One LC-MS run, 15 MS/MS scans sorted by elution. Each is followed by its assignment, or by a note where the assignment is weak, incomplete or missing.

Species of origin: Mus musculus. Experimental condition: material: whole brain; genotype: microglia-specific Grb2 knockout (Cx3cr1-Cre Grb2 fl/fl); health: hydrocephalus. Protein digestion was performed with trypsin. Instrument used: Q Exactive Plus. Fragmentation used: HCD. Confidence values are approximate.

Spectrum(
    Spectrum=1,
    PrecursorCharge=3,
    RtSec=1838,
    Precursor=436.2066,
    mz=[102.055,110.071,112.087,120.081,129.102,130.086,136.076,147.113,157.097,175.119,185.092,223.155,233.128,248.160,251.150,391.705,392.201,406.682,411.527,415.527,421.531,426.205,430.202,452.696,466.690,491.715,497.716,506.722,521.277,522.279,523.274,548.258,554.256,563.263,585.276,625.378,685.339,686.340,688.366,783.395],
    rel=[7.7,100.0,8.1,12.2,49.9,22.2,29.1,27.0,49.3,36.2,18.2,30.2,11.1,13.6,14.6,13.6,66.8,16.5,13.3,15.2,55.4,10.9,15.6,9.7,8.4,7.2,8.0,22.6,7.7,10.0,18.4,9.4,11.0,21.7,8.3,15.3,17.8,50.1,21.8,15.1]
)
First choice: TIDLC[+57.0215]NNPMTK
Confidence: 20%
Other possibilities: HIAEVSQEVTR + a calcium ion in place of two protons (+37.947 Da) (site open) (15%)
Neutral mass: 1305.598 Da
Annotation (best match): {"y1": 147.113, "y2": 248.160, "y1-H2O": 129.102, "y1-NH3": 130.086, "y6-H2O": 686.340, "b5-H2O": 585.276, "precursor-H2O^3": 430.202}

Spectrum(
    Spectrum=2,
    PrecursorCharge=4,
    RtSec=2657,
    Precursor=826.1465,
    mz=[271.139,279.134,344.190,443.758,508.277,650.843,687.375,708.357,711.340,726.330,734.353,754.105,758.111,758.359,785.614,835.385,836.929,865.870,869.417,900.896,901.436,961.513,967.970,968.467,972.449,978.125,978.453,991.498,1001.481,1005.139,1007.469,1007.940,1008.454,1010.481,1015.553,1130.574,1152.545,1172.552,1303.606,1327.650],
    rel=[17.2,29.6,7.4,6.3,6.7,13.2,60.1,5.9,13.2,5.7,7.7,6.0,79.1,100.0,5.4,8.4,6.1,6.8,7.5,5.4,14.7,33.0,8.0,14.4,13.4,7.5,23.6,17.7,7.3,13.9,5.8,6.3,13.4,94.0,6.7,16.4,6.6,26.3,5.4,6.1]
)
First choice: AAQPPTETAESSQAEEEKDAVDEAKPKESAR at M+2
Confidence: 90%
Modified residues: none
Monoisotopic mass: 3298.5437 Da
Matched intensity: 66%
Neutral mass: 3300.557 Da (M+2 peak)
Annotation: {"y6": 687.375, "y6^2": 344.190, "y8^2": 443.758, "y9": 1015.553, "y9^2": 508.277, "y10": 1130.574, "y12^2": 650.843, "y13^2": 708.357, "y15^2": 836.929, "y16^2": 901.436, "y18^2": 1001.481, "y21^2": 1152.545, "y23^3": 835.385, "y27^3": 978.125, "y28^3": 1010.481, "y28^4": 758.111, "b3": 271.139, "b10-H2O": 978.453, "y28^4 13C": 758.359}

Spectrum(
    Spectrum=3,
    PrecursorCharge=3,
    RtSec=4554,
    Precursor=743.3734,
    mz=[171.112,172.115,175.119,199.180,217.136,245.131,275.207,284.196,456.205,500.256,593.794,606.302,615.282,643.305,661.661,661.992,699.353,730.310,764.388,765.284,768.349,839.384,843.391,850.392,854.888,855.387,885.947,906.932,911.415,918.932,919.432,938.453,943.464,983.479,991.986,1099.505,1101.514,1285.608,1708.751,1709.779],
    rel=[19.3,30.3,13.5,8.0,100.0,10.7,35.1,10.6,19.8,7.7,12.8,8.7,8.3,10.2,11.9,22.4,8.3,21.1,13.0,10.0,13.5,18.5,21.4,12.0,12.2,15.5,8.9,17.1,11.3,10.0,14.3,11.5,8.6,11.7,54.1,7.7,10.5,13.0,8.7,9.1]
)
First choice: none found
Neutral mass: 2227.098 Da

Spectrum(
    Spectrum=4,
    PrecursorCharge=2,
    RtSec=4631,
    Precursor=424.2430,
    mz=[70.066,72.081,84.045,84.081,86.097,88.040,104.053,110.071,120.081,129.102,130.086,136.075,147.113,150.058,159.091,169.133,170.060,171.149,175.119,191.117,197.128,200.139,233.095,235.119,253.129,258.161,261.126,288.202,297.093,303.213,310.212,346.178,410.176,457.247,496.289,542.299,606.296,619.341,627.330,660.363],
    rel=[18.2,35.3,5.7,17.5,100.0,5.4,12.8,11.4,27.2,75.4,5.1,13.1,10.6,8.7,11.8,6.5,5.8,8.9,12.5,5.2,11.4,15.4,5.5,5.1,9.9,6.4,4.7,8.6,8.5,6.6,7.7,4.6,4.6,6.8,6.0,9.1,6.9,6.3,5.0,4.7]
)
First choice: IKPVLM[+15.9949]M
Confidence: 55%
Neutral mass: 846.471 Da
Annotation: {"y1": 150.058, "y2": 297.093, "y3": 410.176, "y5": 606.296, "y2-CH4SO": 233.095, "y3-CH4SO": 346.178, "y5-CH4SO": 542.299, "PVL internal": 310.212, "PVLM[+15.9949] internal": 457.247, "Imm-P": 70.066, "Imm-V": 72.081, "Imm-K-NH3": 84.081, "Imm-L/I": 86.097, "Imm-M": 104.053}

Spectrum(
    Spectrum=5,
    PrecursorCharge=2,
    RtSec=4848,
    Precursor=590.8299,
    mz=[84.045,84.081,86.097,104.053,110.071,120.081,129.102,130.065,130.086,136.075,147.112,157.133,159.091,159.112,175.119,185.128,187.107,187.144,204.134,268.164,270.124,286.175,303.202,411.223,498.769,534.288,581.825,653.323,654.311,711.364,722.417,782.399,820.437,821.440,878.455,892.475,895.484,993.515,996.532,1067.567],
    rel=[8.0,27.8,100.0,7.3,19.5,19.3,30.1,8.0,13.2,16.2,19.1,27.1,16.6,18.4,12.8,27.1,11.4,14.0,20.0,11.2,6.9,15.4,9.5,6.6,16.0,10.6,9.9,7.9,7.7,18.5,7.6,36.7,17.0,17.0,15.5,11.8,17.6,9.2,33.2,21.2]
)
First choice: IATLASGLEVGK plus a sodium ion in place of a proton (+21.982 Da), site not determined
Confidence: 90%
Neutral mass: 1179.645 Da
Annotation: {"y1": 147.112, "y2": 204.134, "y3": 303.202, "y7": 711.364, "y8": 782.399, "y9": 895.484, "y10": 996.532, "y10^2": 498.769, "y11": 1067.567, "y11^2": 534.288, "b2": 185.128, "b3": 286.175, "b9": 878.455, "y1-H2O": 129.102, "y1-NH3": 130.086, "y2-NH3": 187.107, "b3-H2O": 268.164, "a2": 157.133, "precursor-H2O^2": 581.825, "Imm-K-NH3": 84.081, "Imm-L/I": 86.097}

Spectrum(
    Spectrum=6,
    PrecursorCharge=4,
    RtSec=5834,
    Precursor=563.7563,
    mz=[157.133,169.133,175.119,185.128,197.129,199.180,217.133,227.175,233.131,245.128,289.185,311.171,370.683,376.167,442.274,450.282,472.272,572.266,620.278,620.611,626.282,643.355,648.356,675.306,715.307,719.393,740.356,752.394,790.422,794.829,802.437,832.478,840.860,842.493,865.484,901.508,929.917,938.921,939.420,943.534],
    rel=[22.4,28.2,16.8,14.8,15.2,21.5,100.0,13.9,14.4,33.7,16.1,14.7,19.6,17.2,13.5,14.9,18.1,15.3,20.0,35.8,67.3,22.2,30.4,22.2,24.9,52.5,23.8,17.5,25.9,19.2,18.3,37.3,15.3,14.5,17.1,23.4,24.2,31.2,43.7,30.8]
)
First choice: unknown
Neutral mass: 2250.996 Da

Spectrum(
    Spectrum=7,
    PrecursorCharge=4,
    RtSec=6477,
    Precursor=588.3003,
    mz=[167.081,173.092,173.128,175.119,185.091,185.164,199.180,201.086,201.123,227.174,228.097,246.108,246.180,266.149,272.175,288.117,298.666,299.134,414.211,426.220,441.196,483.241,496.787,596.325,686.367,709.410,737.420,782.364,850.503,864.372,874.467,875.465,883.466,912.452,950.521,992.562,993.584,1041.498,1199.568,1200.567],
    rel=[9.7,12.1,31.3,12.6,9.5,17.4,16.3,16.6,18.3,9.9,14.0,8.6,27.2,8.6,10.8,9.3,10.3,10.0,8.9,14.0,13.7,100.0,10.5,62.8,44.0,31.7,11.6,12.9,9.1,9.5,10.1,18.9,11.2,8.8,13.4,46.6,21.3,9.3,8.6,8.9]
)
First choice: SASAEAAN[+0.9840]EIHYIPSVLIGGHGR
Confidence: 75%
Neutral mass: 2349.172 Da
Annotation: {"y1": 175.119, "y4": 426.220, "y5": 483.241, "y6": 596.325, "y6^2": 298.666, "y7": 709.410, "y10": 992.562, "y10^2": 496.787, "b3": 246.108, "b3-H2O": 228.097, "b4-H2O": 299.134, "PS-H2O internal": 167.081, "AE-CO internal": 173.092, "PS internal": 185.091, "LI-CO internal": 199.180, "AE internal": 201.086, "LI internal": 227.174, "SAE internal": 288.117, "IHY internal": 414.211}

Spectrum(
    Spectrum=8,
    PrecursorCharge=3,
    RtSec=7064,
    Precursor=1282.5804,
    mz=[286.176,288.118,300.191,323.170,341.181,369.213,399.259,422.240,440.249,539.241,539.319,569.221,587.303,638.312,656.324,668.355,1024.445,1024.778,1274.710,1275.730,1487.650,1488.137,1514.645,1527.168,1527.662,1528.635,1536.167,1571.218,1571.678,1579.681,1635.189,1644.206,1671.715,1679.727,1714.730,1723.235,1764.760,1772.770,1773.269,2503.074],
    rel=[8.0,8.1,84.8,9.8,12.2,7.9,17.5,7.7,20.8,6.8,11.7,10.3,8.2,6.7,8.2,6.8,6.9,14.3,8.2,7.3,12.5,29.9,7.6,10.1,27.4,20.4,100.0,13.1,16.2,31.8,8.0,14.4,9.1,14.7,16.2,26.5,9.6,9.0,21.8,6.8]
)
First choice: TVVVSAESPPQMDESSCPSHQTWLEGAEATALACSAR
Confidence: 45%
Neutral mass: 3844.719 Da
Annotation: {"b3": 300.191, "b4": 399.259, "b29^2": 1527.662, "y29-NH3^2": 1528.635, "y30-H2O^2": 1571.678, "y32-H2O^2": 1671.715, "y34-H2O^2": 1764.760, "b6-H2O": 539.319, "b7-H2O": 668.355, "VVS internal": 286.176, "SAE internal": 288.118, "PPQ internal": 323.170}

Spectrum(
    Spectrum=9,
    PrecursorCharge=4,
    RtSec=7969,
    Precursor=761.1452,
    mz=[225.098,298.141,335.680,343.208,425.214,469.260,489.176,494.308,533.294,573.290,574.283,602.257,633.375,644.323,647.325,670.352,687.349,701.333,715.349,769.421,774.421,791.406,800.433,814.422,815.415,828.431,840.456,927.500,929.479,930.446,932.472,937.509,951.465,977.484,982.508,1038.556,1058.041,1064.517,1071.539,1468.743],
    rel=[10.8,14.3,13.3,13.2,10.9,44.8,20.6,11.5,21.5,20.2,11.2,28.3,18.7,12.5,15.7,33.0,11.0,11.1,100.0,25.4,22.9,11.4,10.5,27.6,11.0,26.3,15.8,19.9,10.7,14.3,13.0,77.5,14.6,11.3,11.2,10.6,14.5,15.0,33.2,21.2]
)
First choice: LLSHC[+47.9847]LLVTLASHHPADFTPAVHASLDK
Confidence: 35%
Neutral mass: 3040.552 Da
Annotation: {"y5": 533.294, "y6": 670.352, "y6^2": 335.680, "y7": 769.421, "y8": 840.456, "y9": 937.509, "y9^2": 469.260, "y10": 1038.556, "y14": 1468.743, "y20^2": 1058.041, "b5": 602.257, "b6": 715.349, "b7": 828.431, "b8": 927.500, "b22^3": 791.406, "a6": 687.349, "a7": 800.433, "SH internal": 225.098, "LSHC[+47.9847] internal": 489.176}

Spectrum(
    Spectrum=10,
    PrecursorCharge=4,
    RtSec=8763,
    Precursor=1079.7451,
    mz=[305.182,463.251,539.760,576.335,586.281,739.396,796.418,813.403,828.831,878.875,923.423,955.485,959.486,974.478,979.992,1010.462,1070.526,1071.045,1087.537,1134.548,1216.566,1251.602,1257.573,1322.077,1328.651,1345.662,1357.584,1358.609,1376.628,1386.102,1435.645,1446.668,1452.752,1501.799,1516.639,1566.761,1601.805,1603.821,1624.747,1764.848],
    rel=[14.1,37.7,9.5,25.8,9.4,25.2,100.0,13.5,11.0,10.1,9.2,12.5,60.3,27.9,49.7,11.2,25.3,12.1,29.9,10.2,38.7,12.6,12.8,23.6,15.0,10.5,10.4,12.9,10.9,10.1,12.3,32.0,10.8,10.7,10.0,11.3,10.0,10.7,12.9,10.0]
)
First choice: EEGYEPDKTEAEDYVMAVADKAAEAGVTEEQYGYLGTSAK at M+1
Confidence: 90%
Modified residues: none
Monoisotopic mass: 4313.9322 Da
Matched intensity: 52%
Neutral mass: 4314.951 Da (M+1 peak)
Annotation: {"y3": 305.182, "y5": 463.251, "y6": 576.335, "y7": 739.396, "y8": 796.418, "y9": 959.486, "y10": 1087.537, "y11": 1216.566, "y13": 1446.668, "b14^2": 828.831, "y10-NH3": 1070.526, "y31-H2O^2": 1624.747}

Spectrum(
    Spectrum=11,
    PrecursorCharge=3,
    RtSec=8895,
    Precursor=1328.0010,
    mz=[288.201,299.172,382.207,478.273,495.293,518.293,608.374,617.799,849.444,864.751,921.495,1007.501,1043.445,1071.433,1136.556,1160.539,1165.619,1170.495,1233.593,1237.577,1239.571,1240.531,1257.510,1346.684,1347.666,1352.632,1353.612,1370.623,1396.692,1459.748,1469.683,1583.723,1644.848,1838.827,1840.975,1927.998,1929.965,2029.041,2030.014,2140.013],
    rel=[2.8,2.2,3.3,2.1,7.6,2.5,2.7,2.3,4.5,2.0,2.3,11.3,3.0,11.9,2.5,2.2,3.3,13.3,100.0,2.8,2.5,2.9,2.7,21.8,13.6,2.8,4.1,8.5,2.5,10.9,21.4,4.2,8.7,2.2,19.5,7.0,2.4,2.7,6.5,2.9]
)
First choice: MHSAVDC[+57.0215]NGVVSLVGGPSALTSPVGQLLPEGTTTETEIR at M+2
Confidence: 90%
Modified residues: carbamidomethylation on C7
Monoisotopic mass: 3978.9667 Da
Matched intensity: 86%
Neutral mass: 3980.981 Da (M+2 peak)
Annotation: {"y2": 288.201, "y4": 518.293, "y7": 849.444, "y9": 1007.501, "y10": 1136.556, "y11": 1233.593, "y12": 1346.684, "y13": 1459.748, "y15": 1644.848, "y17": 1840.975, "y18": 1927.998, "y19": 2029.041, "b10": 1071.433, "b11": 1170.495, "b13": 1370.623, "b14": 1469.683, "b16": 1583.723, "b19": 1838.827, "b22": 2140.013, "b12-NH3": 1240.531, "b13-H2O": 1352.632, "b13-NH3": 1353.612, "a10": 1043.445, "GQL internal": 299.172, "PVGQ internal": 382.207, "PVGQL internal": 495.293, "PVGQLL internal": 608.374}

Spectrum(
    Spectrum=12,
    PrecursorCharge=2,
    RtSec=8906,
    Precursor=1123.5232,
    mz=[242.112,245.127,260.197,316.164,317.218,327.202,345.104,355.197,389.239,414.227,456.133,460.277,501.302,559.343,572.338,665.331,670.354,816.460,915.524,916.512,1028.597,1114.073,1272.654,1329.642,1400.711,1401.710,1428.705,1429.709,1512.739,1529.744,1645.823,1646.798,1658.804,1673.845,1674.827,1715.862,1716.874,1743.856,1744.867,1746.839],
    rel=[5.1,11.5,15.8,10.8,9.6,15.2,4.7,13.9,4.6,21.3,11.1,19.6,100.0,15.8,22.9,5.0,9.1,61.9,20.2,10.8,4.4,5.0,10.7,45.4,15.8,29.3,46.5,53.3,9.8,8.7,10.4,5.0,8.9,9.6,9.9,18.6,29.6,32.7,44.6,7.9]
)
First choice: GDGDLEEQEEDIDQIVAEIK at M+1
Confidence: 99%
Modified residues: none
Monoisotopic mass: 2244.0281 Da
Matched intensity: 19%
Neutral mass: 2245.032 Da (M+1 peak)
Annotation: {"y2": 260.197, "y3": 389.239, "y4": 460.277, "y5": 559.343, "y8": 915.524, "y9": 1028.597, "y11": 1272.654, "y12": 1401.710, "y13": 1529.744, "y14": 1658.804, "b4": 345.104, "y13-NH3": 1512.739}

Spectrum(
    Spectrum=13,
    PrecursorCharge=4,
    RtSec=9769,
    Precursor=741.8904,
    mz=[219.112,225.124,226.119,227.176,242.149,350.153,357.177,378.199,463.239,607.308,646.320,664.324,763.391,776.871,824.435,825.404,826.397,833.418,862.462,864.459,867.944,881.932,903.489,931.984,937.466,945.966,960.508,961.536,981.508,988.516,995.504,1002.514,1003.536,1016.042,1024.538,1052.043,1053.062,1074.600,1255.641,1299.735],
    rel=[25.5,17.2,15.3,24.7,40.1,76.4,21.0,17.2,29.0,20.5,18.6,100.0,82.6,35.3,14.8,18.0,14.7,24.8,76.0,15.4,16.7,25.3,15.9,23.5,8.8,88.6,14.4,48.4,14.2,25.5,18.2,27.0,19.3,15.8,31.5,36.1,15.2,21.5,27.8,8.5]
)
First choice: LQDVFNTVGADIIQLPQIVVVGTQSSGK + a calcium ion in place of two protons (+37.947 Da) (site open)
Confidence: 40%
Neutral mass: 2963.532 Da
Annotation: {"y4": 378.199, "y6": 607.308, "y7": 664.324, "y8": 763.391, "y9": 862.462, "y10": 961.536, "y11": 1074.600, "y13": 1299.735, "y18^2": 960.508, "y20^2": 1024.538, "b2": 242.149, "b3": 357.177, "y7-H2O": 646.320, "b2-NH3": 225.124, "PQ internal": 226.119, "II internal": 227.176}

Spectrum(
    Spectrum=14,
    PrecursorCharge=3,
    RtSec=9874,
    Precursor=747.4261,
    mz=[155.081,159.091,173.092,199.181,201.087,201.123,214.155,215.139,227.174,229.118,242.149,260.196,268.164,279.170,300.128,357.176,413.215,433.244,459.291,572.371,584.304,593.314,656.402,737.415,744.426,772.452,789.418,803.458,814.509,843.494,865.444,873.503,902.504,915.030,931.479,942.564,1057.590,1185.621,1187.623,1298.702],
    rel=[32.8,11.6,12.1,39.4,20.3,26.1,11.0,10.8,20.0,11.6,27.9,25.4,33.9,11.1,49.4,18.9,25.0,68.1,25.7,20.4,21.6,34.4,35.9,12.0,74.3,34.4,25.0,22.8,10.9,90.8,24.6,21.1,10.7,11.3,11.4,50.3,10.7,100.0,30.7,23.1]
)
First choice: NGQLIQLPVAEIVVGDIAQIK, carrying a sodium ion in place of a proton (+21.982 Da) at an undetermined site
Confidence: 90%
Neutral mass: 2239.256 Da
Annotation: {"y2": 260.196, "y4": 459.291, "y5": 572.371, "y7": 744.426, "y8": 843.494, "y9": 942.564, "y14^2": 737.415, "b3": 300.128, "b4": 413.215, "b11": 1185.621, "b12": 1298.702, "LI-CO internal": 199.181, "DI-CO internal": 201.123, "QL-CO internal": 214.155, "LI internal": 227.174, "DI internal": 229.118, "QL internal": 242.149, "PVA internal": 268.164, "GDIA internal": 357.176}

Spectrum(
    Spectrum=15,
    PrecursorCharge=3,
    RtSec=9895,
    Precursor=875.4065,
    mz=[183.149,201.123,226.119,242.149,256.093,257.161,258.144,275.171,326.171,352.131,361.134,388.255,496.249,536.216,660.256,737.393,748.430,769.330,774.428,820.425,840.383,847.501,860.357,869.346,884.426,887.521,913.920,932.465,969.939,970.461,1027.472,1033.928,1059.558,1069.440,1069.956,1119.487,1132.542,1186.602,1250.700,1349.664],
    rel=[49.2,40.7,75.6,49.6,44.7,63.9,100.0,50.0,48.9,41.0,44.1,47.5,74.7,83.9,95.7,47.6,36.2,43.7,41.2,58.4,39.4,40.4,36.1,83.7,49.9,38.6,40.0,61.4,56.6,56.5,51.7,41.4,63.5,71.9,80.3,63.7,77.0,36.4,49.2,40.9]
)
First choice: ASDSPIDLFYGDFVGDISEAVIQK with a calcium ion in place of two protons (+37.947 Da) (unlocalised)
Confidence: 40%
Neutral mass: 2623.198 Da
Annotation: {"y2": 275.171, "y3": 388.255, "y7": 774.428, "y8": 887.521, "y10": 1059.558, "y18^2": 1027.472, "y20^2": 1132.542, "b4": 361.134, "y2-H2O": 257.161, "y2-NH3": 258.144, "b3-H2O": 256.093, "PID internal": 326.171}